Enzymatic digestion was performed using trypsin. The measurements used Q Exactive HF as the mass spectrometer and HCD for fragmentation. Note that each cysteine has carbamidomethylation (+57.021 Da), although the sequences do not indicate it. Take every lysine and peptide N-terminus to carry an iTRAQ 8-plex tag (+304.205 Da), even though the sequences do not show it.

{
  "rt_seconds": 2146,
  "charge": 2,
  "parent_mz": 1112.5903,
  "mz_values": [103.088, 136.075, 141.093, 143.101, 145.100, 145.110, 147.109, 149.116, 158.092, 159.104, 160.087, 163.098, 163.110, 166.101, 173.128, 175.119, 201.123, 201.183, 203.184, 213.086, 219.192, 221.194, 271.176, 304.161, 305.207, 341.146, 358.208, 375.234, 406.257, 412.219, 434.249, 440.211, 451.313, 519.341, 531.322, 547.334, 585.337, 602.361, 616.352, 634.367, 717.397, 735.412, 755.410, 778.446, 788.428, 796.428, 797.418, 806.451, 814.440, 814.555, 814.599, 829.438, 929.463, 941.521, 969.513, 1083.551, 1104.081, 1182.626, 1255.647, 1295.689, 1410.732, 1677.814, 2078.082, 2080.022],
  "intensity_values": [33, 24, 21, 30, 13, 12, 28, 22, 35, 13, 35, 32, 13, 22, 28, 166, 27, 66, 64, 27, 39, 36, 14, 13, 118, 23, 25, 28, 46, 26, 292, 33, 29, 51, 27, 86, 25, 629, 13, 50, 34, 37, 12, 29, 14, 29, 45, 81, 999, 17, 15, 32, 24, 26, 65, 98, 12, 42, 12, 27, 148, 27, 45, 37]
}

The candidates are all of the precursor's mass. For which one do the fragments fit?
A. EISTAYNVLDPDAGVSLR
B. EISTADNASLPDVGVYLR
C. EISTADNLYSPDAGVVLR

A: EISTAYNVLDPDAGVSLR. In terms of matched b and y ions, the counts are 19 for A, 7 for B and 7 for C.

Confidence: very strong
Explained peaks: imm Y = 136.075 | y1-NH3 = 158.092 | int. IS-CO = 173.128 | y1 = 175.119 | int. IS = 201.123 | int. DP = 213.086 | y2-NH3 = 271.176 | int. PDAG = 341.146 | y3-NH3 = 358.208 | y3 = 375.234 | a1 = 406.257 | b1 = 434.249 | int. PDAGV = 440.211 | a2 = 519.341 | y5 = 531.322 | b2 = 547.334 | y6-NH3 = 585.337 | y6 = 602.361 | b3-H2O = 616.352 | b3 = 634.367 | y7 = 717.397 | b4 = 735.412 | b5-H2O = 788.428 | y8-H2O = 796.428 | y8-NH3 = 797.418 | b5 = 806.451 | y8 = 814.440 | y9 = 929.463 | a6 = 941.521 | b6 = 969.513 | b7 = 1083.551 | precursor-NH3++ = 1104.081 | b8 = 1182.626 | y12 = 1255.647 | b9 = 1295.689 | b10 = 1410.732 | y16 = 1677.814